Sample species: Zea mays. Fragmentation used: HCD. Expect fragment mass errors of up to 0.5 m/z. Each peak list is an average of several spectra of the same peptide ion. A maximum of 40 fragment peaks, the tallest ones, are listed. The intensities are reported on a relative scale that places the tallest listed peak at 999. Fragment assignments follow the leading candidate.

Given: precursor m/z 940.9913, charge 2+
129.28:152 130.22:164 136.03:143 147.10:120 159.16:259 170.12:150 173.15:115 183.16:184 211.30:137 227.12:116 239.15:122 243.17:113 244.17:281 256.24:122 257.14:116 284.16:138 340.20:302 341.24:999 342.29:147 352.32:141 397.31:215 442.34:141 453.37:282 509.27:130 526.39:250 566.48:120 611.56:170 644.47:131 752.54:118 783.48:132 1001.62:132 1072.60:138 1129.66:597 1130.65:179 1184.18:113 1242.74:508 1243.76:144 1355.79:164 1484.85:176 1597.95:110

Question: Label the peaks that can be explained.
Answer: 147.10 y1 +K; 244.17 y2 +P; 341.24 y3 +P; 442.34 y4 +T; 644.47 y6 +TT; 1001.62 y9 +QND; 1072.60 y10 +A; 1129.66 y11 +G; 1242.74 y12 +L; 1355.79 y13 +I; 1484.85 y14 +E; 1597.95 y15 +I; 284.16 b2 +WP; 397.31 b3 +I; 752.54 b6 +EIL; 130.22 y1-NH3; 227.12 y2-NH3; 509.27 b4-NH3; 256.24 a2; 526.39 b4 or y5-NH3; 1130.65 y11 M+1; 1243.76 y12 M+1

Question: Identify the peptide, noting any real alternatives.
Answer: WPIEILGAQNDTTTPPK (confidence 99%)